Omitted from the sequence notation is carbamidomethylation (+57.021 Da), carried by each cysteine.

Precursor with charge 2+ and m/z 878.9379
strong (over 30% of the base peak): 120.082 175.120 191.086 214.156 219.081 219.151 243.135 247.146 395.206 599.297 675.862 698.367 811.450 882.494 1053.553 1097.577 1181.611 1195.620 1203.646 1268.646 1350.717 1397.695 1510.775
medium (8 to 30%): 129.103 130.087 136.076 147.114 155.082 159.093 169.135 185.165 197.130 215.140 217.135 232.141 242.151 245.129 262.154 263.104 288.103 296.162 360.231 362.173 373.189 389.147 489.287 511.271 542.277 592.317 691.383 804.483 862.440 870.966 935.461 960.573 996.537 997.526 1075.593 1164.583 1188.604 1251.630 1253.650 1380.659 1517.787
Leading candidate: M[+15.9949]ASTPGVSCTLFSALAK - probable, 90%
PTMs: oxidation on M1
Elemental formula: C75H125N19O25S2
Error: +4.4 ppm
Share of listed intensity explained: 22%
Cleavages seen: 4 of 16
Measured neutral mass: 1755.861 Da
Stretches of unproven order: M1-A2, S3-T4, P5-V7, S8-A16
Peaks accounted for:
immonium F 120.08
y1-H2O 129.10
y1-NH3 130.09
y1 147.11
b2-CH4SO 155.08
a2 191.09
b2 219.08
b3-H2O 288.10
b4-H2O 389.15
y13^2 675.86
y10 1097.58
y13 1350.72

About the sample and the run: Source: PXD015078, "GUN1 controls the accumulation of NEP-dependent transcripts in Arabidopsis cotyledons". Sample organism: Arabidopsis thaliana. Experimental condition: strain: Col-0; genotype: wild type; material: seedlings (cotyledons); treatment: lincomycin; time: 6 days after sowing; extract: soluble protein fraction. For digestion, trypsin was used. Instrument | Q Exactive.